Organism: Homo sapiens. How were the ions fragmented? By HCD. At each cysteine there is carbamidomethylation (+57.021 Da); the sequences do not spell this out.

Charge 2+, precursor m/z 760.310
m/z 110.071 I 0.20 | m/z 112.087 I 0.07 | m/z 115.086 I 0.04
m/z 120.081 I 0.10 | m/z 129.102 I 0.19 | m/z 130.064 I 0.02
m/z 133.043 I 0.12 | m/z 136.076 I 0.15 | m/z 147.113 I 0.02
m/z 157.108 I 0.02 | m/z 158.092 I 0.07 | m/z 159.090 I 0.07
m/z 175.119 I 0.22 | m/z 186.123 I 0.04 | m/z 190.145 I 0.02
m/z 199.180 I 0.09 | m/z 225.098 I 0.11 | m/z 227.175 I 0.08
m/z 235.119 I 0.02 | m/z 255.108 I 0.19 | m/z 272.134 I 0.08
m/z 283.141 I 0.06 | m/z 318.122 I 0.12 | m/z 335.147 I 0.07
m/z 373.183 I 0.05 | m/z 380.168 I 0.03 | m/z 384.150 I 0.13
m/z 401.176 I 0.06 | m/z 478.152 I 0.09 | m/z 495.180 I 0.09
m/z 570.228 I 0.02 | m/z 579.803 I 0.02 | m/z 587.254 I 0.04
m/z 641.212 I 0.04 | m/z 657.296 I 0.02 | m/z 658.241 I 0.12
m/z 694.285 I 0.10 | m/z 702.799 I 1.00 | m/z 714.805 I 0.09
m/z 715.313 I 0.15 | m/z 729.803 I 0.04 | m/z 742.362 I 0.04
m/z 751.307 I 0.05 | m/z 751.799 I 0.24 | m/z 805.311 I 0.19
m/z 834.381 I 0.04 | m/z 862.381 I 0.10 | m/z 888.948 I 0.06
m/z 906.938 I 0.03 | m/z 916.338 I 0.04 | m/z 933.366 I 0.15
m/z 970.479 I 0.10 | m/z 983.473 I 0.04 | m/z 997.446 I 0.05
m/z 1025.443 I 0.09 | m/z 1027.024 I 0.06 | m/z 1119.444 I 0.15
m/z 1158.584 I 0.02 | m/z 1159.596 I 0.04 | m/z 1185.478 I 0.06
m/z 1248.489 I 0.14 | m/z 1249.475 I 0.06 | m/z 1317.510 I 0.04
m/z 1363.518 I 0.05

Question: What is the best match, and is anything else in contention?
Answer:
1. DREWQFYCCR | probable, 90%

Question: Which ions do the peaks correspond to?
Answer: immonium R-NH3 at 112.09; immonium F at 120.08; immonium C(cam) at 133.04; immonium Y at 136.08; y1-H2O at 157.11; y1-NH3 at 158.09; immonium W at 159.09; y1 at 175.12; b2-NH3 at 255.11; b2 at 272.13; y2-NH3 at 318.12; y2 at 335.15; a3 at 373.18; b3-NH3 at 384.15; b3 at 401.18; y3-NH3 at 478.15; y3 at 495.18; b4-NH3 at 570.23; b4 at 587.25; y4-NH3 at 641.21; y4 at 658.24; y9-NH3++ at 694.29; y9++ at 702.80; b5 at 715.31; precursor-H2O++ at 751.31; precursor-NH3++ at 751.80; y5 at 805.31; a6 at 834.38; b6 at 862.38; y6-NH3 at 916.34; y6 at 933.37; a7 at 997.45; b7 at 1025.44; y7 at 1119.44; b8 at 1185.48; y8 at 1248.49

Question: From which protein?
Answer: Dermatopontin (DPT, Q07507), residues 125 to 134.